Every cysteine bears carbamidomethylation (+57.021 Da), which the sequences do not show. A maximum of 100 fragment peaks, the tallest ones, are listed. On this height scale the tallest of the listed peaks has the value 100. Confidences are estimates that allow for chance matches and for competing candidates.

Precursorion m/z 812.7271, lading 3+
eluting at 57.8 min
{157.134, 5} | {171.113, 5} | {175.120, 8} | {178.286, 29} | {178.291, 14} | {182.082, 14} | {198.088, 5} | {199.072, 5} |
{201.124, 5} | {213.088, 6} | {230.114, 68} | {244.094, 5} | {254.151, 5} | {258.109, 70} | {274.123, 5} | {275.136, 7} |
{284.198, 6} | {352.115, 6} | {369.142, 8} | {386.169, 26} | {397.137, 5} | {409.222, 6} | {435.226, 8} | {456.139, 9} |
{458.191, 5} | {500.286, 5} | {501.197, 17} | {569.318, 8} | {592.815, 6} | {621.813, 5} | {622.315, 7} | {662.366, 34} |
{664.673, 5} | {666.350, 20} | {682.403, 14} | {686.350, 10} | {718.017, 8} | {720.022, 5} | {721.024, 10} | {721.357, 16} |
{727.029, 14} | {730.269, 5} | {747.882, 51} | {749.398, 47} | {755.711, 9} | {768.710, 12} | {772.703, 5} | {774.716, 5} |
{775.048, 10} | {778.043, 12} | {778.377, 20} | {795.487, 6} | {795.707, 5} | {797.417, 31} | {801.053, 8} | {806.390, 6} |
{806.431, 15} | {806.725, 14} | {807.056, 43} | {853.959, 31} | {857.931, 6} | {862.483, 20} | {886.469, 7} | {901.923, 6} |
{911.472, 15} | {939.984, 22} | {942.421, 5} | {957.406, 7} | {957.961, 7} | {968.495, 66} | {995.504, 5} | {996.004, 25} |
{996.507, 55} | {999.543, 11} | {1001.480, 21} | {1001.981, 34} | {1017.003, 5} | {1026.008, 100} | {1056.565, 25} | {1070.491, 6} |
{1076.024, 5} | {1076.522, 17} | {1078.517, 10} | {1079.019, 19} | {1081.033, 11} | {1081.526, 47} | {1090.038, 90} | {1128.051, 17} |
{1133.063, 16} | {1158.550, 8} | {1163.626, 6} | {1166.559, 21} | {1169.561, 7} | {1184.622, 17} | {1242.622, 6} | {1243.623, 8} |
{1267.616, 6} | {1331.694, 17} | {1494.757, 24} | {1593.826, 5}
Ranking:
  NE[Methyl]QDGGDLVYFQGHISPGVYAR: 90%
PTMs: methylation on E2 | Chemical formula: C108H158N30O35 | Theoretical neutral mass: 2435.1506 Da | Precursor error: +3.6 ppm | Intensity explained: 61% | Bond coverage: 18 of 21 | Organism: Escherichia coli | Measured neutral mass: 2435.159 Da | Residues whose order the peaks leave open: P17-V19, Y20-A21
Fragment annotation:
- y1, 175.120
- int(IS), 201.124
- a2, 230.114
- int(QD), 244.094
- int(PGV), 254.151
- b2, 258.109
- b3-NH3, 369.142
- b3, 386.169
- y3, 409.222
- b4, 501.197
- y11^2, 592.815
- y6, 662.366
- y12^2, 666.350
- y20^3, 727.029
- b7, 730.269
- y13^2, 747.882
- y7, 749.398
- y21^3, 774.716
- y21^3+i, 775.048
- y14^2, 797.417
- p-H2O^3, 806.725
- p-NH3^3, 807.056
- y15^2, 853.959
- y8, 862.483
- y16^2, 911.472
- y17^2, 939.984
- b9, 942.421
- y18^2, 968.495
- y9, 999.543
- y19-H2O^2, 1017.003
- y19^2, 1026.008
- y10, 1056.565
- y20-H2O^2, 1081.033
- y20-NH3^2, 1081.526
- y20^2, 1090.038
- y11, 1184.622
- y12, 1331.694
- y13, 1494.757
- y14, 1593.826

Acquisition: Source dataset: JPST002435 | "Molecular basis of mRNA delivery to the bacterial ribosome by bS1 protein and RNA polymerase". The sample is from Escherichia coli. Conditions of this sample: fraction: peptide SEC fraction 8. Digestion enzyme: trypsin. Run on Orbitrap Fusion Lumos, fragmented with HCD.